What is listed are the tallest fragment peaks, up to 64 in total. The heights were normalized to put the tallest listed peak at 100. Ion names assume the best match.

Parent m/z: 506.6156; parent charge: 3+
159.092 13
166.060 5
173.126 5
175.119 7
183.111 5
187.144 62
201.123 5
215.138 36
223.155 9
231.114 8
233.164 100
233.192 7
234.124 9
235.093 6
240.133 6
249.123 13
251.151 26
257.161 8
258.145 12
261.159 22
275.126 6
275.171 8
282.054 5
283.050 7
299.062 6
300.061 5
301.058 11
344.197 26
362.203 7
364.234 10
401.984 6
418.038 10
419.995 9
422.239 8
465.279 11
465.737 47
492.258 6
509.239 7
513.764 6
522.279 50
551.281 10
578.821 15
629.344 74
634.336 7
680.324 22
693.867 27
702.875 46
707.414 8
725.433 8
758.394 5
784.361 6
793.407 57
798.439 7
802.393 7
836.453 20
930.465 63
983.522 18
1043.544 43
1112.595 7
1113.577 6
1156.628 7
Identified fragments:
mz,ion
275.171,y2
422.239,y3
551.281,y4
680.324,y5
793.407,y6
930.465,y7
465.737,y7^2
1043.544,y8
522.279,y8^2
1156.628,y9
578.821,y9^2
629.344,y10^2
702.875,y11^2
261.159,b2
362.203,b3
725.433,b6
257.161,y2-H2O
258.145,y2-NH3
513.764,y8-NH3^2
693.867,y11-H2O^2
344.197,b3-H2O
233.164,a2
187.144,int. TI-CO
215.138,int. TI
223.155,int. LH-CO
231.114,int. FT-H2O
249.123,int. FT
251.151,int. LH
364.234,int. ILH
465.279,int. TILH
Best match: LFTILHLEEFQK [near certain]
Modifications: none
Intensity explained: 78%
Precursor neutral mass: 1516.825 Da

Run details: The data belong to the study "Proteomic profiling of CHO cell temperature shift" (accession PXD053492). Sampled organism(s): Cricetulus griseus. Conditions of this sample: strain: CHO-K1 (monoclonal antibody producing); material: cells; medium: SFM-II; treatment: temperature shift to 31 °C. For digestion, trypsin was used. The mass spectrometer used was Orbitrap Eclipse, with HCD as the fragmentation method.